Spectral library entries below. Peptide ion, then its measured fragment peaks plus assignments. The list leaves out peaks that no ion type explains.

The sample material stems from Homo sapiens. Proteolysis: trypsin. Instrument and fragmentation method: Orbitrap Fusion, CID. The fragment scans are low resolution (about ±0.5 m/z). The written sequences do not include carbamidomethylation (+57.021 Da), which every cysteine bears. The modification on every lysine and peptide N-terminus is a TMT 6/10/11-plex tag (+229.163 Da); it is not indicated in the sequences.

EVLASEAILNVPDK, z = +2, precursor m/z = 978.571
[376.3,59] [y1]
[571.4,28] [b3]
[588.3,100] [y3]
[589.2,30] [y3 13C]
[642.4,17] [b4]
[687.3,18] [y4]
[858.4,26] [b6]
[914.5,40] [y6]
[915.4,24] [y6 13C]
[929.4,35] [b7]
[1027.5,14] [y7]
[1042.6,29] [b8]
[1155.6,27] [b9]
[1368.8,42] [b11]
Estimated probability: 0.99